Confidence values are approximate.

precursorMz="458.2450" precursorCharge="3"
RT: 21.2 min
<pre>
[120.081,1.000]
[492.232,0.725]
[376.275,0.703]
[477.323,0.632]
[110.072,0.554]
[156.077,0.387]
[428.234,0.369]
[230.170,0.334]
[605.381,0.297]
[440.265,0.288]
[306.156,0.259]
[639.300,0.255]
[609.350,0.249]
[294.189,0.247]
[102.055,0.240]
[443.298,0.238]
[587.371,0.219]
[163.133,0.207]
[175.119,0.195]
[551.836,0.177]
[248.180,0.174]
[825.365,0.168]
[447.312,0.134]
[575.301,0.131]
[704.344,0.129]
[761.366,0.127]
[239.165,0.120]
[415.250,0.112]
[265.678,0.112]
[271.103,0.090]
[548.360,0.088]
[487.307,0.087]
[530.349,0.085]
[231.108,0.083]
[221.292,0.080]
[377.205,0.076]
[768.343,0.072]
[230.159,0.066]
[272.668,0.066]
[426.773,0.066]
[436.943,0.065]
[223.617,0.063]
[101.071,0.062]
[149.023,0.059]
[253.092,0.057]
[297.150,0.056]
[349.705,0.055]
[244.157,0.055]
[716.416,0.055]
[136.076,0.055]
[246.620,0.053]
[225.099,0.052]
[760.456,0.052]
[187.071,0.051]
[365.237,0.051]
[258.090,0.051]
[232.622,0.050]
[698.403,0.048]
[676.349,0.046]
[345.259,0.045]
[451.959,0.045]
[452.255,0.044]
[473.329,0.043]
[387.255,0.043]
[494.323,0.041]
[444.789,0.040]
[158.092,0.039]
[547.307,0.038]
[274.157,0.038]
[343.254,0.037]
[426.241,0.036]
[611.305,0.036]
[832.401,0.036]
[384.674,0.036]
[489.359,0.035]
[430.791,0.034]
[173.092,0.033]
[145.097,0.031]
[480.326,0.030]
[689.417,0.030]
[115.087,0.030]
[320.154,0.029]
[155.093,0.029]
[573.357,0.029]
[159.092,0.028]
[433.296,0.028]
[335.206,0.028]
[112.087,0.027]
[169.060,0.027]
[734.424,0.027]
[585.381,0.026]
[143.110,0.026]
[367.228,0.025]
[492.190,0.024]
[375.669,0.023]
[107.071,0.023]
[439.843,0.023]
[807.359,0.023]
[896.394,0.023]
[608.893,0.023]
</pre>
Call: [+229.1629]-M[+15.9949]DFEGATK[+229.1629] - confident, 99%
Modified residues: a TMT 6/10/11-plex tag on the N-terminus, oxidation on M1 and a TMT 6/10/11-plex tag on K8
Calculated monoisotopic mass: 1371.7110 Da
Backbone bonds with an ion: 7 of 7
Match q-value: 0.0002
Organism: Oceanidesulfovibrio marinus
Measured neutral mass: 1371.713 Da
Order not shown by the fragments: none
Ions assigned:
376.275 y1
477.323 y2
239.165 y2++
548.360 y3
605.381 y4
734.424 y5
377.205 b1
492.232 b2
639.300 b3
768.343 b4
825.365 b5
896.394 b6
230.159 y2-H2O++
530.349 y3-H2O
265.678 y3-H2O++
587.371 y4-H2O
294.189 y4-H2O++
716.416 y5-H2O
428.234 b2-CH4SO
575.301 b3-CH4SO
704.344 b4-CH4SO
761.366 b5-CH4SO
807.359 b5-H2O
832.401 b6-CH4SO
611.305 a3
145.097 int. AT-CO
169.060 int. EG-H2O
173.092 int. AT
187.071 int. EG
102.055 imm. E
120.081 imm. F
230.170 intact tag

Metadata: Material from Oceanidesulfovibrio marinus was analysed. Experimental condition: run type: fraction series; strain: CS1; material: cells. Digestion enzyme: trypsin. Acquisition: HCD on Q Exactive Plus.